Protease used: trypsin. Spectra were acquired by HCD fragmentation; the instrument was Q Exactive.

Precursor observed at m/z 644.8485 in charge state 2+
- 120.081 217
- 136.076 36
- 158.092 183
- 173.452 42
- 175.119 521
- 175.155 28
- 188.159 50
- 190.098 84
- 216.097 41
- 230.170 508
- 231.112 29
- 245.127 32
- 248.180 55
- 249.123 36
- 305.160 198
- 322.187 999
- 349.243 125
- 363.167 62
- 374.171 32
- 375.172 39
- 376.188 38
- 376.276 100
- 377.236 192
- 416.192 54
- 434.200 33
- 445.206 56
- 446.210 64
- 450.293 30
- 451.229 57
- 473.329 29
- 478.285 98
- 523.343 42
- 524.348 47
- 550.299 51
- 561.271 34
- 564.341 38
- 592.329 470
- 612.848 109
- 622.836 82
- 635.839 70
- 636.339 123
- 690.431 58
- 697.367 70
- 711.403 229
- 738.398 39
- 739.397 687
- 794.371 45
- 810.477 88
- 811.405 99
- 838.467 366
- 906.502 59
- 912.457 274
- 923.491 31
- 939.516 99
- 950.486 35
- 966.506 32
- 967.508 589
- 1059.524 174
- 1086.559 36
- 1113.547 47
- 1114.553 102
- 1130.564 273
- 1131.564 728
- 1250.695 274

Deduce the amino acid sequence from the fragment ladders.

For the precursor at m/z 644.8485 in charge state 2+, the neutral mass is 1287.682 Da.

y ions: C-terminus first, starting mass water plus a proton (19.018):
y1 175.119: +156.101 = R
y2 322.187: +147.068 = F
y3 451.229: +129.042 = E
y4 550.299: +99.070 = V
y5 697.367: +147.068 = F
y6 811.405: +114.038 = N
y7 912.457: +101.052 = T
From the last y ion up to MH+: 376.23 = F with the terminal +229.16

b-ion series, N-terminus onward, starting at 1.007 (a proton):
b1 377.236: +376.229 = F with the terminal +229.16
b2 478.285: +101.049 = T
b3 592.329: +114.044 = N
b4 739.397: +147.068 = F
b5 838.467: +99.070 = V
b6 967.508: +129.041 = E
From the final b ion to the whole peptide (MH+ minus water): 303.17 = tentatively F + R, order unknown

Calculated mass 1287.681 Da; matched peptide (+229.16)-FTNFVEFR.

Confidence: 99%
Peak labels: y1 at 175.119; y2 at 322.187; y3 at 451.229; y4 at 550.299; y5 at 697.367; y6 at 811.405; y7 at 912.457; b1 at 377.236; b2 at 478.285; b3 at 592.329; b4 at 739.397; b5 at 838.467; b6 at 967.508; y1-NH3 at 158.092; y2-NH3 at 305.160; y3-NH3 at 434.200; b6-NH3 at 950.486; a1 at 349.243; a2 at 450.293; a4 at 711.403; a6 at 939.516; precursor-H2O^2 at 635.839; precursor-NH3^2 at 636.339; int(TN) at 216.097; int(TNF) at 363.167; int(FVE) at 376.188; Imm-F at 120.081; whole tag at 230.170